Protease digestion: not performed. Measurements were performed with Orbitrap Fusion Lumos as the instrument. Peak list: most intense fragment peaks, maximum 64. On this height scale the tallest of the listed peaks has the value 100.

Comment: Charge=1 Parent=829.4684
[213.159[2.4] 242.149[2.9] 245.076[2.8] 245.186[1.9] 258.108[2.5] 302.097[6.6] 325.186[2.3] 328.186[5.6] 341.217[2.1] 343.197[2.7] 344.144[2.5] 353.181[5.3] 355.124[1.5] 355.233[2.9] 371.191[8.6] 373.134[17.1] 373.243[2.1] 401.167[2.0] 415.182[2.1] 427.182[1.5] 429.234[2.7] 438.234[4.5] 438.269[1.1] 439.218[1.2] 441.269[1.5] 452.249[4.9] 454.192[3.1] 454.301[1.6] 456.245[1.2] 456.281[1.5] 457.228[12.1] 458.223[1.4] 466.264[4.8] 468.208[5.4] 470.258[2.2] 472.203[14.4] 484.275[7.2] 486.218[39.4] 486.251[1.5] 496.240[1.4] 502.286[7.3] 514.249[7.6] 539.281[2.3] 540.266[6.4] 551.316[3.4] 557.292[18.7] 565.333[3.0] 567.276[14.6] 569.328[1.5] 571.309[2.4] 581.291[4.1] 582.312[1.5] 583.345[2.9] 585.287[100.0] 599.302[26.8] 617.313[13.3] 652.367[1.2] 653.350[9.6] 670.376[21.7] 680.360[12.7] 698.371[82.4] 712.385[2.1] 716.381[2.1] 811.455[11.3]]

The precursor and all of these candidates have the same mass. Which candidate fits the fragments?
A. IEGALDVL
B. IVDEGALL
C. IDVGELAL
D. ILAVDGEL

IVDEGALL, labeled B.

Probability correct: 99%
Fragment assignments:
m/z 585.287: b6
m/z 698.371: b7
m/z 599.302: y6-H2O
m/z 670.376: a7
m/z 557.292: a6
m/z 373.134: internal DEGA
m/z 567.276: b6-H2O
m/z 617.313: y6
m/z 680.360: b7-H2O
m/z 457.228: b4
m/z 811.455: p-H2O
m/z 371.191: internal EGAL
m/z 514.249: b5
m/z 502.286: y5
m/z 484.275: y5-H2O
m/z 302.097: internal DEG
m/z 328.186: b3
m/z 242.149: internal GAL
m/z 355.233: y4-H2O
m/z 245.076: internal DE
m/z 429.234: a4
m/z 344.144: internal VDE
m/z 258.108: internal EGA
m/z 213.159: b2
m/z 373.243: y4
m/z 716.381: y7
m/z 401.167: internal VDEG
m/z 245.186: y2
m/z 486.251: a5
m/z 496.240: b5-H2O
m/z 439.218: b4-H2O